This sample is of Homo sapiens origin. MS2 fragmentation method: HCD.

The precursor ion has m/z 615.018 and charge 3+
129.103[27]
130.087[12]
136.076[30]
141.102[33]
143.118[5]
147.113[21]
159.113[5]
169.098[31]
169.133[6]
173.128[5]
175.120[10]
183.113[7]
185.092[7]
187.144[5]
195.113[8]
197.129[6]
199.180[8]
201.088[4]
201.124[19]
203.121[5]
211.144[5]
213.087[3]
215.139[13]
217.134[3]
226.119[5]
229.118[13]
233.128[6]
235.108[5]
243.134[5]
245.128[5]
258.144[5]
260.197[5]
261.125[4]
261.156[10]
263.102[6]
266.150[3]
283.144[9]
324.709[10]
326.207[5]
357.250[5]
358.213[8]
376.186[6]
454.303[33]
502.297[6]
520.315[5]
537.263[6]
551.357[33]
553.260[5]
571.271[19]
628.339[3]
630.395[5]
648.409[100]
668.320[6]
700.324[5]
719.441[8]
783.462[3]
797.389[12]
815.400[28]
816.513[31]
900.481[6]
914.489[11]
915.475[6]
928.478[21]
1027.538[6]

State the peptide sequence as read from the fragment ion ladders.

Neutral precursor mass: 1842.032 Da, from m/z 615.018 at charge 3+.

y series, C-terminal residue first, counted from water plus a proton (19.018):
y1 147.113: +128.095 = K
y2 260.197: +113.084 = L/I
y3 357.250: +97.053 = P
y4 454.303: +97.053 = P
y5 551.357: +97.054 = P
y6 648.409: +97.052 = P
y7 719.441: +71.032 = A
From the last y ion to the intact peptide (MH+): 1123.60 = residues not identified by this step

Series: b; read from: N-terminus; start: a proton (1.007):
b2 185.092: +184.085 = tentatively P + S, order unknown
b? 571.271: +386.179 = residues not identified by this step
b? 668.320: +97.049 = P
b? 815.400: +147.080 = F
b? 928.478: +113.078 = L/I
b? 1027.538: +99.060 = V

From b 1027.538, y 719.441 and the neutral mass: 97.07 = P

The steps fix (184.085 Da)(386.179 Da)PFLVPAPPPPLK, where a mass stands for residues that they leave open. L = Leu or Ile.

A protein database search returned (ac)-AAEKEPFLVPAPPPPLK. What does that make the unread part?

The gap of 184.085 is (ac)-AA, calculated 184.085.
The gap of 386.179 is EKE, calculated 386.180.
Its calculated mass is 1842.029 Da, and the precursor gives 1842.032.

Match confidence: 99%
Fragment matches: 648.409 y6; 551.357 y5; 454.303 y4; 141.102 internal PA-CO; 169.098 internal PA; 815.400 b7; 129.103 y1-H2O; 928.478 b8; 147.113 y1; 571.271 b5; 797.389 b7-H2O; 130.087 y1-NH3; 324.709 y6++; 358.213 internal PFL; 195.113 internal PP; 719.441 y7; 185.092 b2; 197.129 internal VP; 169.133 internal VP-CO; 900.481 a8; 668.320 b6; 1027.538 b9; 260.197 y2; 245.128 internal PF; 258.144 internal EK; 357.250 y3; 553.260 b5-H2O; 211.144 internal PL; 201.088 internal AE; 217.134 internal PF-CO; 266.150 internal PAP